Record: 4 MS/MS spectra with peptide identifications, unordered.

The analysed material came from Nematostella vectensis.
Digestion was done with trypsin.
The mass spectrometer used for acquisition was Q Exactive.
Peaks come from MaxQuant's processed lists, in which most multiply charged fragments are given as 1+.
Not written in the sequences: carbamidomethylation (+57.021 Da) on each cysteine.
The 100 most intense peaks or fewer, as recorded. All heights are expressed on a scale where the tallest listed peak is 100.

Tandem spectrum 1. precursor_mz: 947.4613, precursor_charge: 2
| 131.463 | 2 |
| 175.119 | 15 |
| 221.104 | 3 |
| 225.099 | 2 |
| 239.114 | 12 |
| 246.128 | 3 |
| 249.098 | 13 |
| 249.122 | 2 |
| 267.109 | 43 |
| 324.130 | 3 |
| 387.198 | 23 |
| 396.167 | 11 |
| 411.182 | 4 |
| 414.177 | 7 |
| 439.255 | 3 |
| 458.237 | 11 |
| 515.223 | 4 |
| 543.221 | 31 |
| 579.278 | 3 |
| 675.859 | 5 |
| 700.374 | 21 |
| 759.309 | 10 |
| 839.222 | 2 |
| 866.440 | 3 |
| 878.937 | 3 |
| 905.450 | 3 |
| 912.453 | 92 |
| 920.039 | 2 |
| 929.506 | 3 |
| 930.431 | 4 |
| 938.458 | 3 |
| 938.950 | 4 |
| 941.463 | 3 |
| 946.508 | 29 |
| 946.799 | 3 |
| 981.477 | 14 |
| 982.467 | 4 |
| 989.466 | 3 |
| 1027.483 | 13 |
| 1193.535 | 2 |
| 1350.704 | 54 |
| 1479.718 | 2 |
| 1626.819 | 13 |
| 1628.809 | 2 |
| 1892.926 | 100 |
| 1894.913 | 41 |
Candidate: HEFEPLLDPDNKPGER isolated at M+1 (0.99)
Mods: none
Source protein: UspA domain-containing protein (NEMVEDRAFT_v1g242155, A7S1B4)
Residues: 89-104
Species: Nematostella vectensis
Order not fixed by the main ion series: H1-E2, P5-L7, P9-D10, N11-K12, P13-E15
Assignments:
912.453,y_8
1350.704,y_12
267.109,b_2
543.221,b_4
700.374,y_6
175.119,y_1
981.477,b_8
1626.819,y_14
249.098,b_2-18
1027.483,y_9
239.114,a_2
396.167,b_3-18
458.237,y_4
414.177,b_3
675.859,y_12^2+
515.223,a_4
439.255,int. PLLD
938.458,p-17^2+
866.440,b_7
1193.535,b_10

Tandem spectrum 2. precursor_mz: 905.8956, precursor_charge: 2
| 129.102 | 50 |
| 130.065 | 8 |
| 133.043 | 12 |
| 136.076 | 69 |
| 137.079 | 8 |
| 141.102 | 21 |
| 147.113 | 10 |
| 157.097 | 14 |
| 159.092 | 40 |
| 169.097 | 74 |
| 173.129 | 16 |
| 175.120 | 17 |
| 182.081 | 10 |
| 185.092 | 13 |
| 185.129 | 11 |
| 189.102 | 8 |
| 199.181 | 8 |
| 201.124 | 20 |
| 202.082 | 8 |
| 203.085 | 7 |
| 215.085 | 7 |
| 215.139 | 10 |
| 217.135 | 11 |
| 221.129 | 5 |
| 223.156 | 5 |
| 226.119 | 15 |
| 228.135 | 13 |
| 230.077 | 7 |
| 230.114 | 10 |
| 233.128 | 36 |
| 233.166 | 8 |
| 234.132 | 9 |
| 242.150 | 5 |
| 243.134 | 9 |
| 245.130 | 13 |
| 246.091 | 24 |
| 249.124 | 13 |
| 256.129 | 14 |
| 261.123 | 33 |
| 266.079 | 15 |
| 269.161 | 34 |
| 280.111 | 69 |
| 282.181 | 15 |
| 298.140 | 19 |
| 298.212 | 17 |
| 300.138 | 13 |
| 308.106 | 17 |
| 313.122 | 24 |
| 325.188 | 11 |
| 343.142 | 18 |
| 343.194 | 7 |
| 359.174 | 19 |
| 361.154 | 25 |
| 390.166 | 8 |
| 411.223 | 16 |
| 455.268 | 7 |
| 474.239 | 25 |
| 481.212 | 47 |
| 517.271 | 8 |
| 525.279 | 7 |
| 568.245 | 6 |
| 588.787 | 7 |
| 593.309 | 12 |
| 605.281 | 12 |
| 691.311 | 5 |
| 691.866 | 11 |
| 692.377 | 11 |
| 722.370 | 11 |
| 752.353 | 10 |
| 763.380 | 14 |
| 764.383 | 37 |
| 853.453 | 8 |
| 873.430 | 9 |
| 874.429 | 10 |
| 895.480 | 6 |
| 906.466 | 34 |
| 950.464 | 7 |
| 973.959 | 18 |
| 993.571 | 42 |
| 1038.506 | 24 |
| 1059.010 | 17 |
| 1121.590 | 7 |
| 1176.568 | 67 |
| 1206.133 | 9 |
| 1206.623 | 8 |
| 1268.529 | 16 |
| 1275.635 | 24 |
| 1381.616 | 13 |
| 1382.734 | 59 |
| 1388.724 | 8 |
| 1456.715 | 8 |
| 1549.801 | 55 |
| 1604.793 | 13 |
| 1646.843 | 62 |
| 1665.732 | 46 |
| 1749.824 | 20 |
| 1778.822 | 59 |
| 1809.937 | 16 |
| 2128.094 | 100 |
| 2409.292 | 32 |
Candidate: MTQIMFETFNSPAMY (0.90)
Mods: none
Specificity: one end was not made by the enzyme
Order not fixed by the main ion series: M1-Q3, E7-N10, P12-A13
Assignments:
136.076,Imm-Y
481.212,y_4
361.154,b_3
474.239,b_4
313.122,y_2
343.142,b_3-18
605.281,b_5
752.353,b_6
182.081,y_1
137.079,Imm-Y isotope
215.085,b_2-18
568.245,y_5

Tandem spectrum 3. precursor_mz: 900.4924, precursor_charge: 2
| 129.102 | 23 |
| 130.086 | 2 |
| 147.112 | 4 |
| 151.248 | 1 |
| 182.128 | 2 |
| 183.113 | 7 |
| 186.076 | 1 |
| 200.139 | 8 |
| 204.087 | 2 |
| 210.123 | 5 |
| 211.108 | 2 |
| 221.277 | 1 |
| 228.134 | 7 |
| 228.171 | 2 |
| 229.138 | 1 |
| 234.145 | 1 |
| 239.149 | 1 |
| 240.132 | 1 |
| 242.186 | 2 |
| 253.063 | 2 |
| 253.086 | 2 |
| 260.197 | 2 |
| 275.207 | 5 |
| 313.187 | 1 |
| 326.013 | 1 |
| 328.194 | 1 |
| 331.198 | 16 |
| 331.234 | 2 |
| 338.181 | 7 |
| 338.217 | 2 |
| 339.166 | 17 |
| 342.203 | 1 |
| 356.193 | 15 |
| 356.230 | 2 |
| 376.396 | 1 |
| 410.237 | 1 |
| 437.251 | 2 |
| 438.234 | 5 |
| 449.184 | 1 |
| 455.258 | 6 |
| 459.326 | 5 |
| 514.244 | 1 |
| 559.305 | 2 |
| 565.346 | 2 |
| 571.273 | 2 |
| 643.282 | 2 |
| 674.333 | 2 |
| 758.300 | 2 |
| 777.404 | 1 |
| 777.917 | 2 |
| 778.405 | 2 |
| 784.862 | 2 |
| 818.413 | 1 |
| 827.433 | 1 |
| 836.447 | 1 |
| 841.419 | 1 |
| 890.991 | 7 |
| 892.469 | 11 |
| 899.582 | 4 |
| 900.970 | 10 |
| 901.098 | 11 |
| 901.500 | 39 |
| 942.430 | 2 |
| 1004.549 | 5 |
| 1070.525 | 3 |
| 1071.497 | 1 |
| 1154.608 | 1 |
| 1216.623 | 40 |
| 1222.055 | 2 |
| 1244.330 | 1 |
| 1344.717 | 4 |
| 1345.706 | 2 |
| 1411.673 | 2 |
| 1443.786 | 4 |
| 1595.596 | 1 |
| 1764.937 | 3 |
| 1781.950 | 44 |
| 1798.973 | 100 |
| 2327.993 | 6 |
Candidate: QVQVKPDMGLEDALKK isolated at M+1 (0.99)
Mods: none
Source protein: DJ-1/PfpI domain-containing protein (NEMVEDRAFT_v1g190290, A7SJ12)
Residues: 52-67
Species: Nematostella vectensis
Order not fixed by the main ion series: Q1-V2, P6-D7, G9-D12
Assignments:
1798.973,p
1216.623,y_11
129.102,y_1-18
339.166,b_3-17
356.193,b_3
200.139,a_2
890.991,p-18^2+
338.181,b_3-18
228.134,b_2
455.258,b_4
210.123,b_2-18
459.326,y_4
275.207,y_2
1004.549,y_9
438.234,b_4-17
147.112,y_1
1443.786,y_13
1344.717,y_12
565.346,b_5-18
777.917,y_14-17^2+
437.251,y_8^2+
130.086,y_1-17
211.108,b_2-17
356.230,int. QVK
1411.673,b_13
778.405,b_7-17
818.413,b_15-17^2+
328.194,a_3
229.138,b_2 isotope

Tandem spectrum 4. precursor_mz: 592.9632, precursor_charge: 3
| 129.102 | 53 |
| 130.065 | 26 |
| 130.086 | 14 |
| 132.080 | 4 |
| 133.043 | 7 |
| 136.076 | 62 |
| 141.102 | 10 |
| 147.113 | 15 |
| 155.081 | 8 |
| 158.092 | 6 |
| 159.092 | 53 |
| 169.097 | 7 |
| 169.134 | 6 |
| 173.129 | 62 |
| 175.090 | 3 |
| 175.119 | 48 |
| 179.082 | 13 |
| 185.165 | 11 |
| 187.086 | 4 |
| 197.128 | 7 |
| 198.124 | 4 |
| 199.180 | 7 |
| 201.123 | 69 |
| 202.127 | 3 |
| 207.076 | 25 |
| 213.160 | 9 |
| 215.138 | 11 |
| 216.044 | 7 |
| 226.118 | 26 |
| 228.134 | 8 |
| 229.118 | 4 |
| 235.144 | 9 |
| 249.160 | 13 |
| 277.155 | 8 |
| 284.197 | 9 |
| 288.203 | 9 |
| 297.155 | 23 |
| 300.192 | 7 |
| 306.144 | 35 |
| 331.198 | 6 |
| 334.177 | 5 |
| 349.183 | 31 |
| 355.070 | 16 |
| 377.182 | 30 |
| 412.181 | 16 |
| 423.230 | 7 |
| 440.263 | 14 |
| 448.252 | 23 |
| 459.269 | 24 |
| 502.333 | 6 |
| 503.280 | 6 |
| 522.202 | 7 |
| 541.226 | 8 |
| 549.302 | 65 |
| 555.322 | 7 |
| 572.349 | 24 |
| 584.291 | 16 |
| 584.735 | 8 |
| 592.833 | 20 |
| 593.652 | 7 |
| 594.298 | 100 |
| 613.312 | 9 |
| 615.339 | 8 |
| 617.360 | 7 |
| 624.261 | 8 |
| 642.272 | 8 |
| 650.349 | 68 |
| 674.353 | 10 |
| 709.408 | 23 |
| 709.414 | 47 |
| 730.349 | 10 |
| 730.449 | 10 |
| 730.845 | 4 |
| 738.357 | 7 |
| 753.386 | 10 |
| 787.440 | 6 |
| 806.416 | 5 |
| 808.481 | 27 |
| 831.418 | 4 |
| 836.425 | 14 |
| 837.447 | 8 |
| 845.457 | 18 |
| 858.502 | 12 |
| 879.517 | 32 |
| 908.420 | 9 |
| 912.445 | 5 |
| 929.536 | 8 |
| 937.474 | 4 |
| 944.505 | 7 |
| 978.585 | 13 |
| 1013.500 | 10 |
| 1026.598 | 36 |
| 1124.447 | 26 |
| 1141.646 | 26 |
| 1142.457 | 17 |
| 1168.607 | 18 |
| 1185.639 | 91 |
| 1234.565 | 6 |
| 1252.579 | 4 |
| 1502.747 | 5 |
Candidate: TVVPQADETWTTVSSR (0.99)
Mods: none
Source protein: Eukaryotic translation initiation factor 4 gamma 2 (NEMVEDRAFT_v1g130495, A7ST03)
Residues: 273-288
Species: Nematostella vectensis
Specificity: one end was not made by the enzyme
Order not fixed by the main ion series: T1-V2, P4-Q5, A6-E8
Assignments:
201.123,b_2
650.349,y_6
549.302,y_5
173.129,a_2
159.092,Imm-W
175.119,y_1
349.183,y_3
448.252,y_4
297.155,int. PQA
412.181,int. PQAD
836.425,y_7
730.349,y_13-18^2+
541.226,int. PQADE
642.272,int. PQADET
300.192,b_3
158.092,y_1-17
1234.565,y_11-18
1252.579,y_11
937.474,y_8
730.845,y_13-18^2+ isotope
202.127,b_2 isotope